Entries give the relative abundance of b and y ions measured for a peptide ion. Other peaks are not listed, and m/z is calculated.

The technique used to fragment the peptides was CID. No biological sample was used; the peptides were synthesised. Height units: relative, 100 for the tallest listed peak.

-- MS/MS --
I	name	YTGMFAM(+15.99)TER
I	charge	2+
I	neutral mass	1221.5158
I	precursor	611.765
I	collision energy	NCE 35
mass         Rel. Int.    assignment
======================================
175.119      3.3          y1+
265.118      18.4         b2+
304.162      20.4         y2+
312.145      1.2          y5++
322.140      15.6         b3+
385.679      6.3          y6++
405.209      12.8         y3+
451.199      4.5          y7++
453.180      16.7         b4+
479.710      14.1         y8++
530.234      16.3         y9++
552.245      21.0         y4+
600.249      20.9         b5+
623.282      57.3         y5+
671.286      6.7          b6+
770.350      97.9         y6+
818.321      6.2          b7+
901.391      13.4         y7+
919.369      3.6          b8+
958.412      100.0        y8+
1048.411     7.3          b9+
1059.460     4.8          y9+

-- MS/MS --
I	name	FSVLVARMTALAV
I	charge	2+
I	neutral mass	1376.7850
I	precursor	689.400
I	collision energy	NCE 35
mass         Rel. Int.    assignment
======================================
235.108      0.2          b2+
302.207      4.2          y3+
334.176      0.6          b3+
373.245      6.5          y4+
381.221      0.8          y7++
387.237      0.2          b7++
447.260      1.3          b4+
466.273      0.1          y9++
474.292      1.8          y5+
503.281      0.8          b9++
538.800      10.8         b10++
546.329      4.1          b5+
572.350      7.6          y11++
595.342      31.9         b11++
605.333      1.6          y6+
617.366      7.5          b6+
630.860      100.0        b12++
761.434      2.7          y7+
773.467      3.0          b7+
832.471      6.4          y8+
904.507      4.1          b8+
931.539      3.6          y9+
1005.555     27.0         b9+
1044.623     1.5          y10+
1076.592     18.8         b10+
1143.692     0.5          y11+
1189.676     15.5         b11+
1230.724     0.1          y12+
1260.713     0.9          b12+

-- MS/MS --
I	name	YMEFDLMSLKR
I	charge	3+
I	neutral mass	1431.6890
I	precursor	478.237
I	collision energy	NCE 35
mass         Rel. Int.    assignment
======================================
152.111      0.1          y2++
175.119      0.6          y1+
208.653      0.1          y3++
252.169      0.3          y4++
295.111      6.8          b2+
303.214      0.3          y2+
317.689      0.4          y5++
374.231      4.8          y6++
416.298      0.4          y3+
424.154      2.3          b3+
431.744      1.7          y7++
503.330      1.5          y4+
505.279      13.6         y8++
569.800      100.0        y9++
629.796      0.2          b10++
634.370      0.9          y5+
635.320      11.8         y10++
686.249      0.9          b5+
747.455      0.5          y6+
799.333      0.3          b6+
862.482      0.4          y7+
930.374      0.1          b7+
1009.550     0.1          y8+
1130.490     0.1          b9+

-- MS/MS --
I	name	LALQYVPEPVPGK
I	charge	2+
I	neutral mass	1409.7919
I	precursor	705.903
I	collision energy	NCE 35
mass         Rel. Int.    assignment
======================================
204.134      0.7          y2+
298.213      2.9          b3+
301.187      40.2         y3+
362.205      1.1          y7++
400.255      0.3          y4+
411.740      0.1          y8++
426.271      6.4          b4+
493.271      0.1          y9++
497.308      11.9         y5+
557.301      5.0          y10++
589.334      13.2         b5+
613.843      18.5         y11++
626.351      1.4          y6+
649.361      0.5          y12++
688.403      54.6         b6+
723.404      100.0        y7+
785.456      1.4          b7+
822.472      34.1         y8+
914.498      7.0          b8+
985.535      33.8         y9+
1011.551     1.1          b9+
1110.619     60.7         b10+
1113.594     7.7          y10+
1207.672     0.7          b11+
1226.678     1.2          y11+
1264.694     0.6          b12+
1297.715     0.2          y12+

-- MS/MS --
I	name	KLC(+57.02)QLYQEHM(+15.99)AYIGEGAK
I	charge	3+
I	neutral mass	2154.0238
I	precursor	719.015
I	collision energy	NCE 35
mass         Rel. Int.    assignment
======================================
218.150      0.2          y2+
242.186      5.0          b2+
275.171      16.9         y3+
322.183      0.3          b5++
369.195      0.6          y7++
402.217      12.9         b3+
404.214      2.0          y4+
404.714      2.0          y8++
461.235      25.8         y5+
478.231      1.6          y9++
530.276      4.3          b4+
532.266      2.8          b8++
546.761      38.3         y10++
574.320      20.4         y6+
600.795      61.9         b9++
611.282      5.8          y11++
643.360      27.2         b5+
674.313      54.7         b10++
675.311      18.3         y12++
709.831      62.1         b11++
737.383      29.9         y7+
756.843      28.8         y13++
791.363      22.2         b12++
806.423      17.2         b6+
808.420      70.9         y8+
813.385      21.6         y14++
847.905      22.4         b13++
876.416      7.1          b14++
877.414      24.3         y15++
934.482      10.7         b7+
940.937      35.9         b15++
955.455      44.0         y9+
957.430      78.8         y16++
969.448      10.1         b16++
1004.966     24.2         b17++
1013.972     100.0        y17++
1063.524     32.4         b8+
1092.514     10.3         y10+
1200.583     3.3          b9+
1221.557     4.8          y11+
1349.615     2.5          y12+
1512.679     0.7          y13+
1625.763     0.5          y14+

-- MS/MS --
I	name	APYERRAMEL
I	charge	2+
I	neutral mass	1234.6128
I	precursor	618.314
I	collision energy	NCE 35
mass         Rel. Int.    assignment
======================================
261.145      7.1          y2+
310.165      0.5          y5++
332.160      14.6         b3+
387.206      8.0          b6++
388.216      42.3         y6++
392.185      2.7          y3+
422.725      2.2          b7++
452.737      8.7          y7++
461.203      16.3         b4+
463.222      0.3          y4+
488.245      17.5         b8++
534.269      6.2          y8++
552.766      100.0        b9++
619.323      0.4          y5+
773.405      1.6          b6+
775.424      25.9         y6+
844.442      1.1          b7+
975.483      1.6          b8+
1067.530     1.3          y8+
1104.526     0.2          b9+

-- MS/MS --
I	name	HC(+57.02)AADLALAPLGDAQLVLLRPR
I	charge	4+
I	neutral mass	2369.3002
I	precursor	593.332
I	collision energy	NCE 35
mass         Rel. Int.    assignment
======================================
175.119      0.1          y1+
181.124      0.1          y4+++
185.071      0.3          b3++
220.589      0.1          b4++
272.172      0.9          y2+
278.103      0.2          b5++
289.536      0.1          y7+++
298.097      0.2          b2+
327.724      0.3          y5++
332.222      0.1          y8+++
334.645      2.0          b6++
369.134      0.5          b3+
370.163      21.6         b7++
377.258      0.2          y6++
394.244      0.1          y10+++
413.251      1.4          y11+++
426.705      57.2         b8++
433.800      0.1          y7++
440.171      1.3          b4+
450.945      0.2          y12+++
462.224      100.0        b9++
510.750      2.8          b10++
533.348      2.0          y9++
541.357      0.6          y4+
555.198      3.0          b5+
567.292      6.8          b11++
568.349      3.7          y16+++
606.044      0.3          y17+++
619.372      20.3         y11++
644.386      0.1          y18+++
653.316      0.3          b13++
654.441      0.2          y5+
668.065      7.3          y19+++
668.282      7.3          b6+
688.835      3.8          b14++
691.744      0.1          y20+++
700.386      0.2          b20+++
732.737      0.1          b21+++
739.319      40.6         b7+
745.088      0.1          y21+++
752.864      0.3          b15++
753.509      0.3          y6+
759.959      41.1         y14++
809.406      0.1          b16++
816.501      21.9         y15++
852.403      15.8         b8+
858.941      0.1          b17++
866.593      0.1          y7+
908.562      0.1          y17++
915.483      0.2          b18++
923.440      18.3         b9+
972.025      7.6          b19++
994.652      0.1          y8+
1020.493     0.2          b10+
1065.689     0.1          y9+
1098.602     0.1          b21++

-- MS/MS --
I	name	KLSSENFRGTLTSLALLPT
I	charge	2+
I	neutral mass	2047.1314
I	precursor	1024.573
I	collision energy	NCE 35
mass         Rel. Int.    assignment
======================================
329.218      0.1          b3+
330.202      0.7          y3+
416.250      0.1          b4+
443.286      0.2          y4+
510.267      0.1          b9++
514.324      0.2          y5+
545.293      0.8          b5+
560.791      0.1          b10++
617.333      0.4          b11++
627.408      0.3          y6+
659.336      1.0          b6+
667.857      0.5          b12++
695.409      0.7          y13++
711.373      0.8          b13++
714.440      0.2          y7+
752.430      0.5          y14++
767.915      2.3          b14++
803.433      8.6          b15++
806.404      1.3          b7+
816.951      1.3          y15++
859.975      40.2         b16++
916.517      100.0        b17++
928.571      0.2          y9+
960.525      0.4          y18++
962.505      2.2          b8+
965.044      3.8          b18++
1019.527     0.1          b9+
1029.619     0.1          y10+
1086.641     0.1          y11+
1120.575     1.8          b10+
1233.659     3.8          b11+
1242.742     0.6          y12+
1334.706     2.5          b12+
1389.810     0.4          y13+
1421.738     0.9          b13+
1503.853     1.1          y14+
1534.822     2.3          b14+
1605.859     1.7          b15+
1632.896     0.1          y15+
1718.944     2.8          b16+
1719.928     3.7          y16+
1806.960     0.3          y17+
1832.028     4.4          b17+
1920.044     0.1          y18+